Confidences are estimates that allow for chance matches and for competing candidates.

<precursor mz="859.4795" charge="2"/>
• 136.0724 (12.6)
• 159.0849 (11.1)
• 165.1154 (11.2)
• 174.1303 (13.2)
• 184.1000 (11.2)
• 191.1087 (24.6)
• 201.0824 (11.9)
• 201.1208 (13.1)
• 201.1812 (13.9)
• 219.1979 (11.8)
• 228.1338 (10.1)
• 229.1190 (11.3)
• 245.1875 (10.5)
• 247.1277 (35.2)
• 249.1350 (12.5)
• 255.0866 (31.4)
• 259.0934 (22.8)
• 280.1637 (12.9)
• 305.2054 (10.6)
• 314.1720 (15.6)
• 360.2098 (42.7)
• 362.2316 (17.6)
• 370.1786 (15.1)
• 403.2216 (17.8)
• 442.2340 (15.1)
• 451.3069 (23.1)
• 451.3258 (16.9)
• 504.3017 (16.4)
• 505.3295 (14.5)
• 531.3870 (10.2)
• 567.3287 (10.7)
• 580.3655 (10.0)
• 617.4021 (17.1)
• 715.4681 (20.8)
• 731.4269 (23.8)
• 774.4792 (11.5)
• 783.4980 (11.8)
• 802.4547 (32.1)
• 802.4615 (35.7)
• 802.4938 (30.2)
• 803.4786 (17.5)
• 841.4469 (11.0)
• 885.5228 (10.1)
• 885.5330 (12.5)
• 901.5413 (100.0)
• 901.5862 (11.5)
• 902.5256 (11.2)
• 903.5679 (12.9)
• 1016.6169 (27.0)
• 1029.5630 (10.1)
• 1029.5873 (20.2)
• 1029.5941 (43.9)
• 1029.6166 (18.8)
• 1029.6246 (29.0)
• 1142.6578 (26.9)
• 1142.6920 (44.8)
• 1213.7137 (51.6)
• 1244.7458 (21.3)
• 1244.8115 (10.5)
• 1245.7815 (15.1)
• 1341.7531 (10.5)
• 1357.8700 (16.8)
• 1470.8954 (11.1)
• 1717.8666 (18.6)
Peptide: [iTRAQ8plex]-GAALNAVQIAEMLL (almost certain, 99%)
Mods: an iTRAQ 8-plex tag on the N-terminus
Chemical formula: C69[13C]7H132N19[15N]O22S
Monoisotopic mass: 1716.9751 Da
Intensity explained: 30%
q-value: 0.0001
Interpreted peaks:
• 136.0724 (12.6) (unassigned)
• 159.0849 (11.1) (unassigned)
• 165.1154 (11.2) (unassigned)
• 174.1303 (13.2) (unassigned)
• 184.1000 (11.2) (unassigned)
• 191.1087 (24.6) (unassigned)
• 201.0824 (11.9) (unassigned)
• 201.1208 (13.1) (unassigned)
• 201.1812 (13.9) (unassigned)
• 219.1979 (11.8) (unassigned)
• 228.1338 (10.1) (unassigned)
• 229.1190 (11.3) (unassigned)
• 245.1875 (10.5) (y(2))
• 247.1277 (35.2) (unassigned)
• 249.1350 (12.5) (unassigned)
• 255.0866 (31.4) (unassigned)
• 259.0934 (22.8) (unassigned)
• 280.1637 (12.9) (unassigned)
• 305.2054 (10.6) (unassigned)
• 314.1720 (15.6) (int. IAE)
• 360.2098 (42.7) (unassigned)
• 362.2316 (17.6) (b(1))
• 370.1786 (15.1) (unassigned)
• 403.2216 (17.8) (unassigned)
• 442.2340 (15.1) (unassigned)
• 451.3069 (23.1) (unassigned)
• 451.3258 (16.9) (unassigned)
• 504.3017 (16.4) (b(3))
• 505.3295 (14.5) (unassigned)
• 531.3870 (10.2) (unassigned)
• 567.3287 (10.7) (unassigned)
• 580.3655 (10.0) (unassigned)
• 617.4021 (17.1) (b(4))
• 715.4681 (20.8) (unassigned)
• 731.4269 (23.8) (b(5))
• 774.4792 (11.5) (unassigned)
• 783.4980 (11.8) (unassigned)
• 802.4547 (32.1) (unassigned)
• 802.4615 (35.7) (b(6))
• 802.4938 (30.2) (unassigned)
• 803.4786 (17.5) (unassigned)
• 841.4469 (11.0) (unassigned)
• 885.5228 (10.1) (unassigned)
• 885.5330 (12.5) (unassigned)
• 901.5413 (100.0) (b(7))
• 901.5862 (11.5) (unassigned)
• 902.5256 (11.2) (unassigned)
• 903.5679 (12.9) (unassigned)
• 1016.6169 (27.0) (unassigned)
• 1029.5630 (10.1) (unassigned)
• 1029.5873 (20.2) (unassigned)
• 1029.5941 (43.9) (b(8))
• 1029.6166 (18.8) (unassigned)
• 1029.6246 (29.0) (unassigned)
• 1142.6578 (26.9) (unassigned)
• 1142.6920 (44.8) (b(9))
• 1213.7137 (51.6) (b(10))
• 1244.7458 (21.3) (unassigned)
• 1244.8115 (10.5) (unassigned)
• 1245.7815 (15.1) (unassigned)
• 1341.7531 (10.5) (unassigned)
• 1357.8700 (16.8) (unassigned)
• 1470.8954 (11.1) (unassigned)
• 1717.8666 (18.6) (unassigned)

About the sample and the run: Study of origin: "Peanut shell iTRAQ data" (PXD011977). Derived from Arachis hypogaea. Sample conditions: run type: fraction series; material: shell; extract: high-pH reversed-phase peptide fraction; itraq channels: mixed treatment conditions. Proteolytic enzyme: trypsin. Data acquired on TripleTOF 5600.